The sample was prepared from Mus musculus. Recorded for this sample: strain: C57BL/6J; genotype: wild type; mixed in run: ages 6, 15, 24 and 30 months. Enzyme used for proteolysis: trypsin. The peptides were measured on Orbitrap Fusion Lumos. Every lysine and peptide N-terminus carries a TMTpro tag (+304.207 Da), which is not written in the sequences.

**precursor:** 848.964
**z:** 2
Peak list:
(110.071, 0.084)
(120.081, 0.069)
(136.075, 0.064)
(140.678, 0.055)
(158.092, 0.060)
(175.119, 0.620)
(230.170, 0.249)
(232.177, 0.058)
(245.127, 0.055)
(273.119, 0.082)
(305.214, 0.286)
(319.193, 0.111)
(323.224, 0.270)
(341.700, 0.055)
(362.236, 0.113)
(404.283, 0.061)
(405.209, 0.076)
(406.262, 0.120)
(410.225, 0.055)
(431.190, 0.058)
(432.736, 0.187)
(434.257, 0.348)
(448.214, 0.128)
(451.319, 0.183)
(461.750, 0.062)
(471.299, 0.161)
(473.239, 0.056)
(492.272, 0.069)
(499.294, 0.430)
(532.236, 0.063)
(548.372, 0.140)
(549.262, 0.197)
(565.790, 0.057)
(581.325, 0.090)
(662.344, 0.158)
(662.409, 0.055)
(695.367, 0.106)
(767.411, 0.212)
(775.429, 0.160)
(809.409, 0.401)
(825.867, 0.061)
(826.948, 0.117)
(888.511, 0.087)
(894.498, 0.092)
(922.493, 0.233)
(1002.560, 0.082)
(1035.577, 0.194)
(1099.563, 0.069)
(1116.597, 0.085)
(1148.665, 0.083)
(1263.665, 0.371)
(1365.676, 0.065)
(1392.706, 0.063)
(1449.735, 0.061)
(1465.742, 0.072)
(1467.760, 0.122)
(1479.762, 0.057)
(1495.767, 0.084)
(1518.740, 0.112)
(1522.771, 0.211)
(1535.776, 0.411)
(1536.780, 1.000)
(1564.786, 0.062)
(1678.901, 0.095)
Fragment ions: 175.119 y1 +R | 448.214 y4 +GTD | 549.262 y5 +T | 662.344 y6 +I | 775.429 y7 +L | 888.511 y8 +L | 1002.560 y9 +N | 1116.597 y10 +N | 1263.665 y11 +F | 434.257 b1 +E | 581.325 b2 +F | 695.367 b3 +N | 809.409 b4 +N | 922.493 b5 +L | 1035.577 b6 +L | 1148.665 b7 +I | 158.092 y1-NH3 | 273.119 y2-NH3 | 431.190 y4-NH3 | 532.236 y5-NH3 | 1099.563 y10-NH3 | 406.262 a1 | 894.498 a5 | 120.081 Imm-F | 305.214 tag ion
Suggested sequence: EFNNLLITGTDR
Confidence: very high, 99%
Modified residues: only the fixed ones; Molecular formula: C68[13C]7H122N18[15N]2O24; Calculated monoisotopic mass: 1695.9116 Da; Intensity explained: 43%; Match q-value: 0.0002; Protein match: Liprin-alpha 1 (Ppfia1, B8QI33); Location: 1178-1189